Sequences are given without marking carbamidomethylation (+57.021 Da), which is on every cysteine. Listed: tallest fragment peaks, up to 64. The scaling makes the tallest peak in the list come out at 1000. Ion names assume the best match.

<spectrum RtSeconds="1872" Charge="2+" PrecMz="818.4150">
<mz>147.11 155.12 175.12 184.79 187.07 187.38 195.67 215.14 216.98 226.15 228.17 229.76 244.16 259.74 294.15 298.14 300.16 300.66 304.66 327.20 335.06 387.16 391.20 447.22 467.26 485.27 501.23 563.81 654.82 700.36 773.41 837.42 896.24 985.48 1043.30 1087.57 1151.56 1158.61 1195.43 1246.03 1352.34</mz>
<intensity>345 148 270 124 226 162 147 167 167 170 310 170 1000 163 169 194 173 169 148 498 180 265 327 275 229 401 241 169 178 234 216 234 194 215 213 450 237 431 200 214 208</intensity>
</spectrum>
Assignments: 147.11 = y1; 244.16 = y2; 391.20 = y3; 837.42 = y7; 1151.56 = y10; 187.07 = b2; 485.27 = b5; 700.36 = b7; 985.48 = b10; 226.15 = y2-18; 327.20 = y3-64; 773.41 = y7-64; 1087.57 = y10-64; 1158.61 = y11-64; 467.26 = b5-18; 447.22 = internal ADFI
Putative peptide: ADVKASQVADFIM[+15.9949]PK (prob. 99%)
Modified residues: oxidation on M13 | Cleavages seen: 8 of 14 | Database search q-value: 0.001 | From protein: Beta sliding clamp (Fjoh_2720, A5FGC6) | Residues: 182-196 | Species: Flavobacterium johnsoniae | Observed mass: 1634.815 Da | Order not shown by the fragments: A1-D2, V3-A5, S6-Q7, A9-D10, F11-I12

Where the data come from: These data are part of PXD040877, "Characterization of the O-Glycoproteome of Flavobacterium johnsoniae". The sample under study is from Flavobacterium johnsoniae UW101. Sample conditions: strain: UW101; material: soluble fraction; extract: SDS-PAGE gel bands, trypsin digest. Proteins were proteolysed with trypsin. Spectra were acquired on Orbitrap Fusion Lumos.